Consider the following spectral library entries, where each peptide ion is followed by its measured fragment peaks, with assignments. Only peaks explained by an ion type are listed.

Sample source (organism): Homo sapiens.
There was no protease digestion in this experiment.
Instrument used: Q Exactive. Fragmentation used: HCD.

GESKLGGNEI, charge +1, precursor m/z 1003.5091
BEGIN PEAKS
84.0815   9 <imm K-NH3>
86.0974   4 <imm L/I>
198.1243   5 <int. SK-H2O>
216.1346   35 <int. SK>
342.1776   4 <int. LGGN>
402.1985   24 <b4>
471.2193   11 <y5-H2O>
487.2882   11 <a5>
497.2729   52 <b5-H2O>
515.2833   100 <b5>
572.3046   37 <b6>
584.3057   4 <y6-H2O>
585.2867   4 <y6-NH3>
602.3149   37 <y6>
611.3170   6 <b7-H2O>
629.3251   25 <b7>
726.3446   9 <b8-NH3>
730.4095   19 <y7>
743.3679   31 <b8>
799.4352   6 <y8-H2O>
800.4221   4 <y8-NH3>
817.4415   57 <y8>
844.4206   5 <a9>
854.3940   9 <b9-H2O>
855.3845   16 <b9-NH3>
872.4109   55 <b9>
985.4968   33 <precursor-H2O>
986.4847   50 <precursor-NH3>
END PEAKS
Chance of being right: 99%

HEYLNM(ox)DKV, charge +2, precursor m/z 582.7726
BEGIN PEAKS
84.0450   16 <imm E-H2O>
84.0814   64 <imm K-NH3>
86.0970   80 <imm L/I>
102.0554   20 <imm E>
110.0717   100 <imm H>
136.0757   31 <imm Y>
239.1142   19 <a2>
246.1807   13 <y2>
249.0969   14 <b2-H2O>
267.1087   58 <b2>
657.2932   10 <b5>
898.4301   23 <y7>
919.3583   17 <b7>
1027.4790   11 <y8>
END PEAKS
Chance of being right: 99%

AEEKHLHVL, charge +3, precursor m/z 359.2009
BEGIN PEAKS
84.0451   6 <imm E-H2O>
84.0814   11 <imm K-NH3>
86.0970   100 <imm L/I>
102.0554   23 <imm E>
110.0716   25 <imm H>
132.1021   38 <y1>
173.0921   44 <a2>
201.0870   30 <b2>
231.1699   14 <y2>
237.1357   5 <int. HV>
251.1517   10 <int. HL>
350.2157   6 <y3-H2O>
368.2285   10 <y3>
373.7372   5 <y6(2+)>
423.2166   33 <b7(2+)>
438.2604   10 <y7(2+)>
472.7498   15 <b8(2+)>
493.7751   40 <y8-H2O(2+)>
502.7796   17 <y8(2+)>
516.3036   5 <int. KHLH>
618.3770   9 <y5>
708.3648   6 <b6>
END PEAKS
Chance of being right: 99%

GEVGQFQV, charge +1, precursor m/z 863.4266
BEGIN PEAKS
72.0815   100 <imm V>
101.0714   27 <imm Q>
120.0810   42 <imm F>
187.0723   34 <b2>
228.1335   23 <y2-H2O>
246.1447   53 <y2>
285.1557   86 <int. VGQ>
286.1385   55 <b3>
333.1545   27 <int. GQF>
343.1609   32 <b4>
393.2130   84 <y3>
432.2241   25 <int. VGQF>
454.1940   30 <b5-NH3>
461.2128   22 <int. GQFQ>
471.2205   60 <b5>
561.2709   27 <y5-NH3>
578.2953   20 <y5>
590.2916   24 <a6>
600.2799   39 <b6-H2O>
601.2633   32 <b6-NH3>
618.2871   76 <b6>
677.3605   39 <y6>
729.3242   28 <b7-NH3>
746.3420   29 <b7>
END PEAKS
Chance of being right: 99%

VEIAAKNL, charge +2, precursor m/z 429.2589
BEGIN PEAKS
72.0815   79 <imm V>
84.0450   7 <imm E-H2O>
84.0814   15 <imm K-NH3>
86.0970   100 <imm L/I>
102.0554   17 <imm E>
132.1020   27 <y1>
157.1336   3 <int. IA-CO>
185.1287   5 <int. IA>
200.1394   17 <int. AK>
201.1236   61 <a2>
229.1183   77 <b2>
246.1447   5 <y2>
256.1654   4 <int. IAA>
271.1765   7 <int. AAK>
315.2031   4 <y6(2+)>
342.2033   4 <b3>
357.2114   3 <y3-NH3>
374.2398   11 <y3>
384.2613   7 <int. IAAK>
420.2546   4 <precursor-H2O(2+)>
445.2773   16 <y4>
516.3146   28 <y5>
612.3743   6 <b6>
629.3987   28 <y6>
758.4385   6 <y7>
END PEAKS
Chance of being right: 99%

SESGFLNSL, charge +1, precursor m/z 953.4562
BEGIN PEAKS
86.0970   59 <imm L/I>
120.0810   46 <imm F>
201.1243   20 <y2-H2O>
217.0815   16 <b2>
292.1288   68 <int. SGF>
315.1661   42 <y3-H2O>
333.1770   23 <y3>
343.1248   28 <b4-H2O>
361.1350   17 <b4>
405.2136   39 <int. SGFL>
428.2523   33 <y4-H2O>
446.2610   29 <y4>
480.2091   56 <a5>
490.1932   100 <b5-H2O>
508.2039   66 <b5>
593.2911   43 <a6>
603.2770   75 <b6-H2O>
621.2869   57 <b6>
717.3172   17 <b7-H2O>
718.3028   29 <b7-NH3>
720.3571   18 <y7-NH3>
735.3287   24 <b7>
737.3818   17 <y7>
822.3608   30 <b8>
935.4449   22 <precursor-H2O>
936.4359   26 <precursor-NH3>
END PEAKS
Chance of being right: 98%